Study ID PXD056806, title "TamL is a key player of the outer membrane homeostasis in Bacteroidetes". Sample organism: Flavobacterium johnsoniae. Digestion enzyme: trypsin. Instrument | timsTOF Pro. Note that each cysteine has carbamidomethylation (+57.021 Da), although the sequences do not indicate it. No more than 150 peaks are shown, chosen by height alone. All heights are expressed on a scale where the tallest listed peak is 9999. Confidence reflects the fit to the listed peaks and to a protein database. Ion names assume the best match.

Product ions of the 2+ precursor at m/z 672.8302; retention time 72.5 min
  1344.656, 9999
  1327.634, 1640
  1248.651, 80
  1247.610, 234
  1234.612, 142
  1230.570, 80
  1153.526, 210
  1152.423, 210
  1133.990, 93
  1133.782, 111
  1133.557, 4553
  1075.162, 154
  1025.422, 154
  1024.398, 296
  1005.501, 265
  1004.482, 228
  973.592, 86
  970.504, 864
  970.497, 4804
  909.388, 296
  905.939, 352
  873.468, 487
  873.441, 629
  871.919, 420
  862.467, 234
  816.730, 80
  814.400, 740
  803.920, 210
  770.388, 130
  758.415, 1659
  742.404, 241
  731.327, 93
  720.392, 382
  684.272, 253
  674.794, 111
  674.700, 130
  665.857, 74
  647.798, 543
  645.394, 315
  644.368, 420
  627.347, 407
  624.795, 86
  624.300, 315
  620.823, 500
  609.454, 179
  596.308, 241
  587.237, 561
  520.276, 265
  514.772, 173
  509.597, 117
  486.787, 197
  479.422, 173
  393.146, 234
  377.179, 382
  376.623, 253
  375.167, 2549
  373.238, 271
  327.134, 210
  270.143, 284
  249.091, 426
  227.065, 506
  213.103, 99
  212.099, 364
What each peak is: y5 (644.368) | y6 (758.415) | y7 (873.441) | y8 (970.497) | y9 (1133.557) | y10 (1247.610) | y10^2 (624.300) | b2 (212.099) | b3 (375.167) | b5 (587.237) | y5-NH3 (627.347) | y10-NH3 (1230.570) | b6-NH3 (684.272) | b10-NH3 (1153.526) | parent (1344.656) | b2 13C (213.103)
Possible sequences:
* PNYPDNENILR (confidence 99%)
Formula: C58H89N17O20; Error: -0.8 ppm; Explained intensity: 67%; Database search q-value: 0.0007; Protein: Kdo domain containing protein (SAMN05444388_105263, A0A1M5P7I4); Protein positions: 127-137; Species: Flavobacterium johnsoniae